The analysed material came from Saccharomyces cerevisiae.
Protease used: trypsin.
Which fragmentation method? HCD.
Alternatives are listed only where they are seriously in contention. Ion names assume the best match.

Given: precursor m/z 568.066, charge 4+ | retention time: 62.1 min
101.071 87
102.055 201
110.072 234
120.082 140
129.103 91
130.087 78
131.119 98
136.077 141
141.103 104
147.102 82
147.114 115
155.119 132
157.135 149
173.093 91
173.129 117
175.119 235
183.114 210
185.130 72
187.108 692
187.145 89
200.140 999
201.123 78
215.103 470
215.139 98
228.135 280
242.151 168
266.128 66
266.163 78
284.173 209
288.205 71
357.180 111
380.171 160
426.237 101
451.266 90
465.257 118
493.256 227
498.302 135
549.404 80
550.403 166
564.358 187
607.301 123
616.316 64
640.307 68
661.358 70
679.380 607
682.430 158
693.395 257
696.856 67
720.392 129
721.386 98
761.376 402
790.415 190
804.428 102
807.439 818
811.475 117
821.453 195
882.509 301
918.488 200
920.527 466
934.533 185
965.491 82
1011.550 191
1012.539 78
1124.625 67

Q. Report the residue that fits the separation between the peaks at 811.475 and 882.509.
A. The two peaks differ by 71.034; this matches alanine (A), residue mass 71.037.

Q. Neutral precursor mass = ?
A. 2268.235 Da. Working: subtract the proton mass 1.00728 from the m/z, then multiply by 4.

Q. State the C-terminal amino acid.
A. Residue: lysine (K).

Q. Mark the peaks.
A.
147.114 y1+
284.173 y2+
498.302 y4+
682.430 y6+
811.475 y7+
882.509 y8+
1011.550 y9+
1124.625 y10+
451.266 y12+++
228.135 b2+
493.256 b5+
607.301 b6+
720.392 b7+
918.488 b9+
129.103 y1-H2O+
130.087 y1-NH3+
266.163 y2-H2O+
1012.539 y19-H2O++
721.386 b14-NH3++
200.140 a2+
465.257 a5+
242.151 internal IAG
266.128 internal AGH
357.180 internal NLE
380.171 internal AGHN
426.237 internal NIPT
102.055 imm(E)
110.072 imm(H)

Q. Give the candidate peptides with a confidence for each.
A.
- NIAGHNIPTLNLEAELATLHK: high

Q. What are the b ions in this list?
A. b2, b5, b6, b7 and b9.

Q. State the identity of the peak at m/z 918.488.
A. The ion b9+ gives the peak at m/z 918.488; it corresponds to the first 9 residues (NIAGHNIPT), charge 1+.